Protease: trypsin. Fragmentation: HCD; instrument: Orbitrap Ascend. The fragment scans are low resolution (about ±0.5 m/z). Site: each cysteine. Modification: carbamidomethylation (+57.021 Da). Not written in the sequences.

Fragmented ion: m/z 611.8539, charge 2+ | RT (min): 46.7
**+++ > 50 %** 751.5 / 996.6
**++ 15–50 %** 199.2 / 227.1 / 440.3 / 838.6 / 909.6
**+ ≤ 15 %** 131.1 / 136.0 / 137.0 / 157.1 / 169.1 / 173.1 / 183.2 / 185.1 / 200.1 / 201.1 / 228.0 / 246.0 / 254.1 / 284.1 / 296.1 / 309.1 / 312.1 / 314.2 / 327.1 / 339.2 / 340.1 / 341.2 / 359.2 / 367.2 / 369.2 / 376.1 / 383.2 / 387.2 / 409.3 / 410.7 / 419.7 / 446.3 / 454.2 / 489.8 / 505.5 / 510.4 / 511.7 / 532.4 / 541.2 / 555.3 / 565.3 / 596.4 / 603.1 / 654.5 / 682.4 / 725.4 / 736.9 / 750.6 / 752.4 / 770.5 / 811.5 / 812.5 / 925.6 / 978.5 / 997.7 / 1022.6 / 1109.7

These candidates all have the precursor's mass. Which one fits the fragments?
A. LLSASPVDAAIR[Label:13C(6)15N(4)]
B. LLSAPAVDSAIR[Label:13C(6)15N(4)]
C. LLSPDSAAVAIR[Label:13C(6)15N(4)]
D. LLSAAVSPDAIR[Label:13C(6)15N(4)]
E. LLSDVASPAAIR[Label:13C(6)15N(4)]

LLSASPVDAAIR[Label:13C(6)15N(4)] (A). Matching b and y ions: 15 for A, 11 for B, 10 for C, 11 for D and 10 for E.

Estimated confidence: 99%
Peak labels: 185.1 is y1, 199.2 is a2, 227.1 is b2, 314.2 is b3, 369.2 is y3, 376.1 is y7²⁺, 440.3 is y4, 454.2 is b5-H2O, 555.3 is y5, 654.5 is y6, 751.5 is y7, 752.4 is y7 isotope, 838.6 is y8, 909.6 is y9, 925.6 is b10, 978.5 is y10-H2O, 996.6 is y10, 997.7 is y10 isotope, 1109.7 is y11